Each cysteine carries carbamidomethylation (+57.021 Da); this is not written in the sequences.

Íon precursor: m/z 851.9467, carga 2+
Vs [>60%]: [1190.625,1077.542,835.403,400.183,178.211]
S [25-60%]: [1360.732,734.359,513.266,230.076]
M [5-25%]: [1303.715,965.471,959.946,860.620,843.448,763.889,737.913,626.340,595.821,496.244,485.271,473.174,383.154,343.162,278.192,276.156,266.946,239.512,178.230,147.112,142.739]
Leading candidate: DNLGIIK(gg)TSEEIEK - very strong, 99%
Mods: a diglycine remnant of ubiquitin on K7
Molecular formula: C72H123N19O28
Monoisotopic mass: 1701.8785 Da
Precursor mass error: +0.2 ppm
Intensity explained: 72%
Bond coverage: 9 of 13
Peak assignments:
- 1077.542: y8
- 400.183: b4
- 1190.625: y9
- 835.403: y7
- 1360.732: y11
- 230.076: b2
- 734.359: y6
- 513.266: b5
- 383.154: b4-NH3
- 485.271: b8 2+
- 343.162: b3
- 276.156: y2
- 1303.715: y10
- 626.340: b6
- 843.448: precursor-NH3 2+
- 496.244: b5-NH3
- 595.821: y9 2+
- 147.112: y1

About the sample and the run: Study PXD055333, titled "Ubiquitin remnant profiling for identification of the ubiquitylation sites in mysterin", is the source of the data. Organism: Homo sapiens. Sample details: strain: HEK293T; material: cells; genotype: mysterin RING finger mutant (H4014N) overexpression; extract: K-ε-GG ubiquitin remnant peptide enrichment. The proteins were cleaved with trypsin. Spectra were acquired by HCD fragmentation; the instrument was Orbitrap Fusion Lumos.